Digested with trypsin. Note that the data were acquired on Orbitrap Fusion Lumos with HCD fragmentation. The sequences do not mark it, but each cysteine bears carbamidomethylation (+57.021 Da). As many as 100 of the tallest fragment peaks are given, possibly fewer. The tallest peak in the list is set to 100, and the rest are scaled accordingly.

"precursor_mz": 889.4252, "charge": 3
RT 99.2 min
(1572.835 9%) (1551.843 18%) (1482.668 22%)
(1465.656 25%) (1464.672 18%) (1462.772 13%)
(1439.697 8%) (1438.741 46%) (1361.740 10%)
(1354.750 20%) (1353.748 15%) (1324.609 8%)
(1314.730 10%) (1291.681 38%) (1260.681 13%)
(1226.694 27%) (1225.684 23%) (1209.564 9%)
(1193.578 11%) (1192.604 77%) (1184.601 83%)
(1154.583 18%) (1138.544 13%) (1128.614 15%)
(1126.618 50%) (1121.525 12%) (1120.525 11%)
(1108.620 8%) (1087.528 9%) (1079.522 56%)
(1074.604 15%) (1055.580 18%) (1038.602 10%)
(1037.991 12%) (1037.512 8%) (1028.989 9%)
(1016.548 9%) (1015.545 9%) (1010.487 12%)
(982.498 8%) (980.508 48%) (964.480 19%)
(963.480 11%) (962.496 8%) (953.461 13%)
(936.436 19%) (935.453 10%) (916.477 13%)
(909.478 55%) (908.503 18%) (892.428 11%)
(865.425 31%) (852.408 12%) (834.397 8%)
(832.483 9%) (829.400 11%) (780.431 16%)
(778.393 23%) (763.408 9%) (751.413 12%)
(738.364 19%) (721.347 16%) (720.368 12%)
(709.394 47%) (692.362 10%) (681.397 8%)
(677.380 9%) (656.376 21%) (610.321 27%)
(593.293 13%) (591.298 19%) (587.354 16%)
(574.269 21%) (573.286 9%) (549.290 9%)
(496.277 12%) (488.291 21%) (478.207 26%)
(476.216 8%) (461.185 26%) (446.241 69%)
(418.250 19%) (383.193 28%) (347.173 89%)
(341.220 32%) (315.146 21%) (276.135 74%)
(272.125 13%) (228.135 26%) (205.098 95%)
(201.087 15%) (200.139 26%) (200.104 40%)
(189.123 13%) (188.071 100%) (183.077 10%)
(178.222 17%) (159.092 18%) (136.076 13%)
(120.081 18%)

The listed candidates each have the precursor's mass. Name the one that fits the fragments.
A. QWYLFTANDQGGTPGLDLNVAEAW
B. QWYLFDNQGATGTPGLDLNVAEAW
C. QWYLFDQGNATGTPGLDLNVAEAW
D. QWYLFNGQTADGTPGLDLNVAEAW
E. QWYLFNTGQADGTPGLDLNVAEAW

E fits best.

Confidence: 98%
Explained peaks:
120.081  F immonium
136.076  Y immonium
159.092  W immonium
205.098  y(1)
272.125  internal AEA
276.135  y(2)
315.146  b(2)
383.193  internal PGLD
461.185  b(3)-17
476.216  y(4)
478.207  b(3)
496.277  internal PGLDL
573.286  b(4)-18
574.269  b(4)-17
591.298  b(4)
610.321  internal PGLDLN
721.347  b(5)-17
738.364  b(5)
834.397  b(6)-18
852.408  b(6)
935.453  b(7)-18
936.436  b(7)-17
953.461  b(7)
1010.487  b(8)
1087.528  y(10)
1120.525  b(9)-18
1121.525  b(9)-17
1138.544  b(9)
1184.601  y(11)
1209.564  b(10)
1324.609  b(11)
1439.697  y(14)-18
1464.672  b(13)-18
1465.656  b(13)-17
1482.668  b(13)